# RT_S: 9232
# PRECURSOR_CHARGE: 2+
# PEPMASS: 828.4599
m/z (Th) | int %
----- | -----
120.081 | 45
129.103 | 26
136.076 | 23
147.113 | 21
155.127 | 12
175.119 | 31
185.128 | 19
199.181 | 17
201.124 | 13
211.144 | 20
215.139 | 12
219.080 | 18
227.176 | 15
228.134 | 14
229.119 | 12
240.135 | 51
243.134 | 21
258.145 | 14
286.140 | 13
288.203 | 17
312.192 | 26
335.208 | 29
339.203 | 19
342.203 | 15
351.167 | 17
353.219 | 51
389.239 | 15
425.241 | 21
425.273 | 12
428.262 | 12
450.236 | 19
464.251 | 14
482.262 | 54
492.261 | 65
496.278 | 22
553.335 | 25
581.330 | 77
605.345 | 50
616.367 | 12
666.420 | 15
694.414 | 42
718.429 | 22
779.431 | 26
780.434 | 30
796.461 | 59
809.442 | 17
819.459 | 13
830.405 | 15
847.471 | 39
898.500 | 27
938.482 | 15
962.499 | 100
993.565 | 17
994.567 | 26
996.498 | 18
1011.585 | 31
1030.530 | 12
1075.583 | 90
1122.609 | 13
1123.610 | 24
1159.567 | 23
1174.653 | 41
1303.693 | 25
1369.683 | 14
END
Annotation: 175.119 (y1); 288.203 (y2); 492.261 (y4); 605.345 (y5); 718.429 (y6); 847.471 (y7); 962.499 (y8); 1075.583 (y9); 1174.653 (y10); 1303.693 (y11); 240.135 (b2); 353.219 (b3); 482.262 (b4); 581.330 (b5); 694.414 (b6); 809.442 (b7); 938.482 (b8); 428.262 (y4-CH4SO); 898.500 (y8-CH4SO); 1011.585 (y9-CH4SO); 335.208 (b3-H2O); 464.251 (b4-H2O); 553.335 (a5); 666.420 (a6); 796.461 (parent-CH4SO^2); 199.181 (int. IL-CO); 201.124 (int. EV-CO); 215.139 (int. LE-CO); 227.176 (int. IL); 229.119 (int. EV); 243.134 (int. LE); 342.203 (int. LEV)
Ranking:
  (pyro)-QKLEVIDEILGM(ox)LR, probability 99%
Mods: cyclisation to pyroglutamate on the N-terminus and oxidation on M12
Calculated mass: 1654.8964 Da
Intensity explained: 64%
Observed mass: 1654.905 Da

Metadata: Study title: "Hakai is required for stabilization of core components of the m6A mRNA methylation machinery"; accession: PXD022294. organism=Drosophila melanogaster. S2R+ cells depleted by dsRNA over 6 days, MG132 for 6 h before RIPA lysis; SILAC heavy/light lysates mixed 1:1, in-gel trypsin digestion, C18 StageTips; LC-MS/MS on Q Exactive Plus, MaxQuant quantification. Sample details: strain: S2R+; material: cells; silac mix: Hakai knockdown (heavy) vs lacZ control knockdown (light), forward. Cleavage enzyme: trypsin. Mass spectrometer: Q Exactive Plus. Fragmentation method: HCD.